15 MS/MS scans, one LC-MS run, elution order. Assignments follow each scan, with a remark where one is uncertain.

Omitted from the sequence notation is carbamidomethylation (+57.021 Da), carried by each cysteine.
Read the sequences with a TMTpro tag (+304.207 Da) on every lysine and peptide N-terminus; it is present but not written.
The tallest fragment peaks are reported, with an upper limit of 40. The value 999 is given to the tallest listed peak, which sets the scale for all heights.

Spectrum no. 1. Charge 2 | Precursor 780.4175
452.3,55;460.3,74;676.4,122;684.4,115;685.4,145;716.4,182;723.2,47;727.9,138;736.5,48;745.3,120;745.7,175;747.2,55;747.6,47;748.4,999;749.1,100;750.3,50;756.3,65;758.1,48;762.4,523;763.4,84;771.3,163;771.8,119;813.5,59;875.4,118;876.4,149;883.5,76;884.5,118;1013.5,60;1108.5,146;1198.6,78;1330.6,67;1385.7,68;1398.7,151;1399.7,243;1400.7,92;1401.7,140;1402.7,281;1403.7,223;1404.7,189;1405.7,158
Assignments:
p-H2O²⁺ 771.3
y7 685.4
b4 676.4
b7 875.4
y10 884.5
y13 1198.6
b13 1385.7
y8 756.3
y11 1013.5
y9 813.5
b5 747.2
Proposed peptide: GGQEAGAPAQ[+0.9840]AAAR, probability 0.35; GGQEAGAPAQAAAR as its M+1 isotope, probability 0.20
Measured neutral mass: 1558.820 Da

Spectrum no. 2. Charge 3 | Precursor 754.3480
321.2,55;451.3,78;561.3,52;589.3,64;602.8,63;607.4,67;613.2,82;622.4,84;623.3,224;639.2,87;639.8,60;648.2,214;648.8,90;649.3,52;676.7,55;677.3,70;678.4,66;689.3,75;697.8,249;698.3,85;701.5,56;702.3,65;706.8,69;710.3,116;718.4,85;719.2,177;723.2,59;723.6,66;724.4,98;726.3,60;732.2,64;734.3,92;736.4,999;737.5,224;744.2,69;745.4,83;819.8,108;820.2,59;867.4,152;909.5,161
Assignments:
b9²⁺ 697.8
y3 623.3
b8²⁺ 648.2
b5 909.5
y5 867.4
b11²⁺ 819.8
y10²⁺ or y4-H2O 734.3
b8-H2O²⁺ 639.2
y1 451.3
Proposed peptide: CTDNNPCEVDEN[+0.9840]GK, probability 0.80
Measured neutral mass: 2260.022 Da

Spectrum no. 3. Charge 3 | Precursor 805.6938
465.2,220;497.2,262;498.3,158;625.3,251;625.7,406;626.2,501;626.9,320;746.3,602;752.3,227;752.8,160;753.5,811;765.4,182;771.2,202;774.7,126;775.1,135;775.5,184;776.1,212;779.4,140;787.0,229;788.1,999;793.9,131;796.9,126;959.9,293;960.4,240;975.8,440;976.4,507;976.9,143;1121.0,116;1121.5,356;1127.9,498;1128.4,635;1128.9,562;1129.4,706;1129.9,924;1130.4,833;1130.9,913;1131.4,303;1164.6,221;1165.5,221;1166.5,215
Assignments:
y9²⁺ 625.7
y4 497.2
b9 1164.6
b1 465.2
y6-NH3 765.4
Proposed peptide: CPGGGVCGDCCFERPPQR as its M+2 isotope, probability 0.60
Measured neutral mass: 2414.060 Da (M+2 peak)

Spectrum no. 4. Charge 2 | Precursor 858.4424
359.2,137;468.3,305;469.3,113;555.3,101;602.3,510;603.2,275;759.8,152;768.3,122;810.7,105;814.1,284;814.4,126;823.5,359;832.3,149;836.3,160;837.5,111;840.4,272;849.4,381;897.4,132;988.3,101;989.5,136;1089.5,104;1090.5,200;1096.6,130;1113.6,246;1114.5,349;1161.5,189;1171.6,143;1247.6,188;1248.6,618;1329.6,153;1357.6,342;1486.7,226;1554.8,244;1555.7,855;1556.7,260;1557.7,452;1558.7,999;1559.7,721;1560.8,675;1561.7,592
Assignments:
y5 602.3
p-H2O²⁺ 849.4
b1 468.3
b8 1113.6
y12 1247.6
y3 359.2
b6 897.4
b1 13C 469.3
y10 1089.5
y9 988.3
b2 555.3
Proposed peptide: YSATGLSEGWPSR as its M+1 isotope, probability 0.90
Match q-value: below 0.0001
Source protein: Putative secreted protein (KY5_6630, A0A291QJB6)
Residues: 72-84
Measured neutral mass: 1714.870 Da (M+1 peak)
Residues whose order the peaks leave open: G5-L6, S7-E8, G9-W10, P11-R13

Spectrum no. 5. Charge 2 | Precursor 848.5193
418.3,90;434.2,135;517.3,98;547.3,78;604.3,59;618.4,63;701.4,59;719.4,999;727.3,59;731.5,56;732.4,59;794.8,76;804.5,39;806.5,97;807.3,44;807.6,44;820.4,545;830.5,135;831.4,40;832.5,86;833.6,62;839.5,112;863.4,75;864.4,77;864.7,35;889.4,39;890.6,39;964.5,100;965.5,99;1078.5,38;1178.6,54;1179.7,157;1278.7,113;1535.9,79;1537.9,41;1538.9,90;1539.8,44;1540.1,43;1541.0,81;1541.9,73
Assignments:
y1-NH3 434.2
y8 964.5
b2 517.3
y6 806.5
b1 418.3
b5 832.5
y7 863.4
b3 618.4
b4 731.5
y10 1178.6
a5 804.5
b6 889.4
Proposed peptide: LVTLTGPGGSGK as its M+1 isotope, probability 0.99
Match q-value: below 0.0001
Source protein: Signal transduction response regulator / Tetratricopeptide repeat-containing protein (KY5_3854c, A0A291QB55)
Residues: 347-358
Measured neutral mass: 1695.024 Da (M+1 peak)
Residues whose order the peaks leave open: P7-K12

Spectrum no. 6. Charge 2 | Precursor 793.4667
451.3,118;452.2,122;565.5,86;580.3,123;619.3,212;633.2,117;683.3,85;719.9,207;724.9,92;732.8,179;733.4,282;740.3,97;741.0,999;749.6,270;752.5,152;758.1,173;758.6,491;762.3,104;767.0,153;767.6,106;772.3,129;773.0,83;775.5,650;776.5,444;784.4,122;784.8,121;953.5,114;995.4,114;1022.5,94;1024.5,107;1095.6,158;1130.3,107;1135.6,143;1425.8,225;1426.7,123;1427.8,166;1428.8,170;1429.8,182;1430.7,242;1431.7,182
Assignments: none
Proposed peptide: unknown
Measured neutral mass: 1584.919 Da

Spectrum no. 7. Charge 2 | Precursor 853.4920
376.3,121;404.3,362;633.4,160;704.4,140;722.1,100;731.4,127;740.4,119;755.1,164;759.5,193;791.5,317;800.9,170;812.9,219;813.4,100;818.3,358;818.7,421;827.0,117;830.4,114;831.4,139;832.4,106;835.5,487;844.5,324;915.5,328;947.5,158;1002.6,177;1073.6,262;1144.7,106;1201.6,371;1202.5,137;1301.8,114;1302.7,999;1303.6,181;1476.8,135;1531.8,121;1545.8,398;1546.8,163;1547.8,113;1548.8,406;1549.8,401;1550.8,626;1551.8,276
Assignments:
y14 1302.7
y13 1201.6
b1 404.3
y9 915.5
p-H2O²⁺ 844.5
b6 791.5
y11 1073.6
y7 759.5
y14 13C 1303.6
y10 1002.6
b4 633.4
b8 947.5
b5 704.4
y13 13C 1202.5
a1 376.3
b14 1531.8
b7-H2O 830.4
b12 1301.8
y12 1144.7
Proposed peptide: VTGAASGVGALLTER, probability 0.99
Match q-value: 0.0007
Source protein: Putative membrane protein (KY5_5321, A0A291QF50)
Residues: 4-18
Measured neutral mass: 1704.969 Da
Residues whose order the peaks leave open: G7-V8, G9-L12, T13-E14

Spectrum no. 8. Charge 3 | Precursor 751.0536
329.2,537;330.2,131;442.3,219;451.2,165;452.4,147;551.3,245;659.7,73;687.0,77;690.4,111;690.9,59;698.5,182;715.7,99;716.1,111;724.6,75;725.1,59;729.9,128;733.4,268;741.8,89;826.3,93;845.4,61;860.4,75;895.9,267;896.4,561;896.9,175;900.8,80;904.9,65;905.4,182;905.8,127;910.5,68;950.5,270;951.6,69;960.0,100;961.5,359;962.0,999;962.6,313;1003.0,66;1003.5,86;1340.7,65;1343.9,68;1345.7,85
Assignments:
y3 329.2
b16²⁺ 961.5
b15-H2O²⁺ 895.9
y11²⁺ 551.3
y4 442.3
b15²⁺ 905.4
b13²⁺ 826.3
b14-H2O²⁺ 860.4
Proposed peptide: STADELLDSVGEESALPGR as its M+1 isotope, probability 0.60
Measured neutral mass: 2250.139 Da (M+1 peak)

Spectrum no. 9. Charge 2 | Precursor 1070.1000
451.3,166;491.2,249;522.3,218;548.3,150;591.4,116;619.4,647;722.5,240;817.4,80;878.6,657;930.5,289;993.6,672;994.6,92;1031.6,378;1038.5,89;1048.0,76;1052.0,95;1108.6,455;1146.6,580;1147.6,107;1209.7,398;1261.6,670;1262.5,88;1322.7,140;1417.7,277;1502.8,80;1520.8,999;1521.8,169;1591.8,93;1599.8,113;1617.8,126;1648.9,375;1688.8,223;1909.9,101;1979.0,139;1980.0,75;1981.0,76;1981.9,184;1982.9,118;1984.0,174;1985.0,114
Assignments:
y12 1520.8
y7 993.6
b9 1261.6
y6 878.6
b3 619.4
b8 1146.6
y8 1108.6
y9 1209.7
b7 1031.6
y14 1648.9
b6 930.5
b11 1417.7
b1 491.2
y4 722.5
b14 1688.8
y2 522.3
y12 13C 1521.8
y1 451.3
b2 548.3
y10 1322.7
b13 1617.8
a3 591.4
b13-H2O 1599.8
b8 13C 1147.6
y13 1591.8
y7 13C 994.6
b9 13C 1262.5
y12-H2O 1502.8
b5 817.4
Proposed peptide: WGAPTITN[+0.9840]DGVSIAK, probability 0.99
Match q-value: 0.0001
Measured neutral mass: 2138.185 Da
Residues whose order the peaks leave open: P4-T5, G10-V11, S12-I13

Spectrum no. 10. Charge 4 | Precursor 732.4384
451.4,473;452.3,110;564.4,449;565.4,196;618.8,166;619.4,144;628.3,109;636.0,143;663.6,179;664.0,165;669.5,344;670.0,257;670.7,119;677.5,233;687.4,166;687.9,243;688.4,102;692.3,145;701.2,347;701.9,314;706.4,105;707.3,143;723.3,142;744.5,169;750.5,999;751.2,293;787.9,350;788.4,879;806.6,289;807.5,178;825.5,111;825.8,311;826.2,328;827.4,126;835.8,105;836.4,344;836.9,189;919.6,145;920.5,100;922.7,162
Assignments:
b17³⁺ 750.5
y1 451.4
y2 564.4
b18³⁺ 787.9
b15³⁺ 669.5
b12²⁺ 836.4
b19³⁺ 825.8
y4 806.6
y3 677.5
y2 13C 565.4
y4 13C 807.5
y5 919.6
y1 13C 452.3
y5 13C 920.5
Proposed peptide: RFQPIQVAEPSLPHTIEILK as its M+2 isotope, probability 0.75
Measured neutral mass: 2925.724 Da (M+2 peak)

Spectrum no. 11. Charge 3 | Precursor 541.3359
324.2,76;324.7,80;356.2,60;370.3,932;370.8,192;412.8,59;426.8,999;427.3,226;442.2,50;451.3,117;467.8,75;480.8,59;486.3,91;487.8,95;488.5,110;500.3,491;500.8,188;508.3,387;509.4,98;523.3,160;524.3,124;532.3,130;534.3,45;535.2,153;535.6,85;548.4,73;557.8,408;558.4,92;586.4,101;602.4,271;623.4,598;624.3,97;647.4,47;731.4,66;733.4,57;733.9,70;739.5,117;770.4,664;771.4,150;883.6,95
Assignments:
b5²⁺ 426.8
b4²⁺ 370.3
y4 770.4
y3 623.4
b6²⁺ 500.3
b7²⁺ 557.8
y2 508.3
b3 602.4
y4 13C 771.4
b4 739.5
y1 451.3
b8²⁺ 586.4
y2 13C 509.4
y3 13C 624.3
y5 883.6
p-H2O³⁺ 535.6
y5²⁺ 442.2
Proposed peptide: LLAHLFN[+0.9840]GK, probability 0.99
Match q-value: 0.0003
Measured neutral mass: 1620.986 Da
Residues whose order the peaks leave open: L1-A3

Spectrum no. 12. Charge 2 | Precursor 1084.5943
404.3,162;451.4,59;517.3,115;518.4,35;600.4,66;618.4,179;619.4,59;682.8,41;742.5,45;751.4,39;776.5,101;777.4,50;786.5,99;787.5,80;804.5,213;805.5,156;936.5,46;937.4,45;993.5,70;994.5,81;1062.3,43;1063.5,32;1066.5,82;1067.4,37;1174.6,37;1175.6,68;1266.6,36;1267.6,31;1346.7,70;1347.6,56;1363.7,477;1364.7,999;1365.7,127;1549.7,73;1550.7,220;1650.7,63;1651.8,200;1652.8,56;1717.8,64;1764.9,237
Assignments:
y10 1363.7
b4 804.5
b3 618.4
b1 404.3
b2 517.3
a4 776.5
b4-H2O 786.5
y11 1549.7
y7 993.5
y10-NH3 1346.7
b3-H2O 600.4
y12 1650.7
y1 451.4
b3 13C 619.4
y10-NH3 13C 1347.6
y6 936.5
y4 751.4
b7 1174.6
y9 1266.6
b2 13C 518.4
y9 13C 1267.6
Proposed peptide: VITWPWSGGQGNEK as its M+1 isotope, probability 0.95
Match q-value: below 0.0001
Source protein: Ricin B lectin domain-containing protein (KY5_7749c, A0A291QML4)
Residues: 71-84
Measured neutral mass: 2167.174 Da (M+1 peak)
Residues whose order the peaks leave open: W6-S7, G9-Q10, G11-E13

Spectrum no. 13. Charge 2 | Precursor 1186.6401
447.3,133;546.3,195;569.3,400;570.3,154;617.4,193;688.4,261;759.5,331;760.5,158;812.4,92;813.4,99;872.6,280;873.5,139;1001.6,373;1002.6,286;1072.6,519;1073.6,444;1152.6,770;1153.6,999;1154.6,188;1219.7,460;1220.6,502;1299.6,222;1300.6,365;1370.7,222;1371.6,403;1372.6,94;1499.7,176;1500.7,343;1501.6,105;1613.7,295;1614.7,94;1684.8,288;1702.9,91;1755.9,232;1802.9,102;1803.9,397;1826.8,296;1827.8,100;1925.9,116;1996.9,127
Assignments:
y11 1152.6
b9 1072.6
b10 1219.7
b9 13C 1073.6
y5 569.3
b8 1001.6
b6 759.5
b8 13C 1002.6
b7 872.6
b5 688.4
y13 1370.7
y12 1299.6
b3 546.3
b4 617.4
y14 1499.7
b6 13C 760.5
y5 13C 570.3
b7 13C 873.5
b2 447.3
b16 1802.9
y8 812.4
Proposed peptide: AAVAAALEAFPGWAATPPAER as its M+1 isotope, probability 0.99
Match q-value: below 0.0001
Source protein: 5-carboxymethyl-2-hydroxymuconate semialdehyde dehydrogenase (KY5_2590c, A0A291Q7U1)
Residues: 67-87
Measured neutral mass: 2371.266 Da (M+1 peak)
Residues whose order the peaks leave open: A1-A2, P11-W13, A14-T16, P17-R21

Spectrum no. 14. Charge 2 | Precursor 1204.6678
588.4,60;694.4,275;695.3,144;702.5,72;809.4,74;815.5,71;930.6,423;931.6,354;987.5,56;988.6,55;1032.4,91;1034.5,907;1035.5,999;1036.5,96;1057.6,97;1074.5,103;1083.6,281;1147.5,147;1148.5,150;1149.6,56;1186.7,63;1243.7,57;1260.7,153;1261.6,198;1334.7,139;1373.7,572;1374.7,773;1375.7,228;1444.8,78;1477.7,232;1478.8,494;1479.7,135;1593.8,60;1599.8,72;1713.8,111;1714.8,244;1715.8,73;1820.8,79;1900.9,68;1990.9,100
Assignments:
y6 1035.5
b10 1373.7
y10 1478.8
b6 930.6
y3 694.4
b13 1714.8
b9 1260.7
y7 1148.5
y3 13C 695.3
y8 1334.7
y10 13C 1479.7
b8 1074.5
y15 1990.9
b8-NH3 1057.6
y6 13C 1036.5
y13 1820.8
y4 809.4
b13 13C 1715.8
b12 1599.8
b4 702.5
b5 815.5
b14 1900.9
b3 588.4
y11 1593.8
b9-NH3 1243.7
b7 987.5
y7 13C 1149.6
Proposed peptide: LGINLDGSWLPQ[+0.9840]DWGK, probability 0.90
Source protein: N-Acetyl-D-glucosamine ABC transport system, sugar-binding protein (KY5_5558c, A0A291QGC8)
Residues: 285-300
Measured neutral mass: 2407.321 Da
Residues whose order the peaks leave open: G2-I3, P11-Q12, G15-K16

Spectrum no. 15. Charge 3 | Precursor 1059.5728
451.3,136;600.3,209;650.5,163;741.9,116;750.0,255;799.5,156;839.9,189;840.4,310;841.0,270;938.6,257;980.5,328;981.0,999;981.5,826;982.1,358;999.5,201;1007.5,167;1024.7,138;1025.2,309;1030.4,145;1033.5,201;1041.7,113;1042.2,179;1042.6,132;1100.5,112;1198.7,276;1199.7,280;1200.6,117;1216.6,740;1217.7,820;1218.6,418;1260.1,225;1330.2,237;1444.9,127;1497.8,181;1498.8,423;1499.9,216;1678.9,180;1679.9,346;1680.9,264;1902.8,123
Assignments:
y17²⁺ 981.0
b8 1216.6
y14²⁺ 840.4
b11 1497.8
y14 1678.9
y4 650.5
b6 or y18²⁺ 1030.4
y1 451.3
y12²⁺ 741.9
Proposed peptide: FFWSSASVPALPVSPADEGYLGAAK as its M+1 isotope, probability 0.90
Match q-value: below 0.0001
Source protein: Glycosyltransferase (KY5_3146, A0A291Q9Q5)
Residues: 774-798
Measured neutral mass: 3175.697 Da (M+1 peak)
Residues whose order the peaks leave open: F1-V8, P9-L11, P12-V13, S14-L21, G22-A24

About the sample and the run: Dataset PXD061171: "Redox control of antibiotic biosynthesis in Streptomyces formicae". Sample origin: Streptomyces formicae. Conditions of this sample: material: whole-cell biomass; medium: SFM agar; time: 5 days growth. Enzyme used for proteolysis: trypsin. Spectra were recorded on Orbitrap Eclipse using CID fragmentation. Fragments were measured at unit resolution, so match them within 0.5 m/z.